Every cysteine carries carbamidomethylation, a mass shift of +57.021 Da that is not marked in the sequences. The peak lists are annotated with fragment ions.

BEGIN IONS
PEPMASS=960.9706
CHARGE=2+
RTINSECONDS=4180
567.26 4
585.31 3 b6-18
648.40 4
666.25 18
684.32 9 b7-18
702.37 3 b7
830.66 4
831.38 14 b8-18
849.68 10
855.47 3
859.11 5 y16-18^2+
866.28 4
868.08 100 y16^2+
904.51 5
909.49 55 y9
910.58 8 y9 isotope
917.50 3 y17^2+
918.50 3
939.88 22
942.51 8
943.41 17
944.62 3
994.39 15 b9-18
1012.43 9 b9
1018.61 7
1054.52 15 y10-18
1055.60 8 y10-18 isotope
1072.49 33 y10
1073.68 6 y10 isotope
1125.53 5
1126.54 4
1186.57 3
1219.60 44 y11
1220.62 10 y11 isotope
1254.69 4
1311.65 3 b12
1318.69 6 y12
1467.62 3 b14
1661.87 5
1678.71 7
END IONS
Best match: SVPMSTVFYPSDGVATEK(+6)
Conf.: strong, 90%
Modifications: a heavy SILAC label on K18
Elemental formula: C79[13C]6H131N19O29S
Bond coverage: 8 of 17
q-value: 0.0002
Organism: Mus musculus
Precursor neutral mass: 1919.927 Da

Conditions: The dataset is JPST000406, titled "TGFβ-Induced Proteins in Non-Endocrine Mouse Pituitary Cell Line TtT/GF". The origin of the sample is Mus musculus. The sample: strain: TtT/GF; material: cultured cells; silac mix: vehicle (light) and TGFβ (heavy); fraction: fraction 3. The proteins underwent trypsin digestion. Acquisition instrument: LTQ Orbitrap. The fragment scans are low resolution (about ±0.5 m/z).